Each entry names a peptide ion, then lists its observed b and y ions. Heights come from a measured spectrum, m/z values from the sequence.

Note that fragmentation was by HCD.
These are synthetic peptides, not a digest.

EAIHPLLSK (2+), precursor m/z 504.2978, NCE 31
147.113 / 12 y1
201.087 / 52 b2
226.119 / 4 b4++
234.145 / 16 y2
314.171 / 4 b3
347.229 / 8 y3
347.716 / 25 y6++
404.258 / 12 y7++
439.777 / 11 y8++
451.230 / 38 b4
460.313 / 10 y4
557.366 / 100 y5
661.367 / 9 b6
694.425 / 29 y6
774.451 / 15 b7
807.509 / 7 y7
861.483 / 9 b8
878.546 / 3 y8

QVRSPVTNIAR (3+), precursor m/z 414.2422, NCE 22
175.119 / 8 y1
180.124 / 1 y3++
228.134 / 2 b2
237.145 / 2 y4++
246.156 / 20 y2
284.664 / 33 b5++
287.669 / 15 y5++
334.198 / 13 b6++
359.240 / 19 y3
384.235 / 2 b3
384.722 / 10 b7++
441.743 / 3 b8++
471.267 / 4 b4
473.283 / 50 y4
507.296 / 12 y9++
556.830 / 7 y10++
574.331 / 100 y5
667.389 / 22 b6
673.399 / 3 y6
768.436 / 5 b7
882.479 / 5 b8

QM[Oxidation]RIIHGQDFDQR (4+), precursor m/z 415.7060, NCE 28
175.119 / 13 y1
209.606 / 2 y3++
283.140 / 3 y4++
284.822 / 3 b7+++
303.178 / 100 y2
327.508 / 1 b8+++
365.850 / 9 b9+++
398.218 / 7 b6++
418.204 / 61 y3
426.729 / 11 b7++
432.202 / 1 b3
462.241 / 1 y11+++
490.758 / 9 b8++
501.723 / 3 y8++
511.253 / 1 y12+++
548.272 / 67 b9++
565.273 / 10 y4
621.806 / 3 b10++
658.370 / 6 b5
680.300 / 9 y5
795.429 / 1 b6
852.451 / 1 b7
865.380 / 4 y7

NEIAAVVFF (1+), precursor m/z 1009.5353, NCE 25
166.086 / 1 y1
244.093 / 14 b2
313.155 / 8 y2
357.177 / 26 b3
412.223 / 3 y3
428.214 / 27 b4
499.251 / 68 b5
511.292 / 2 y4
582.329 / 2 y5
598.320 / 100 b6
653.366 / 1 y6
697.388 / 40 b7
766.450 / 1 y7
844.456 / 9 b8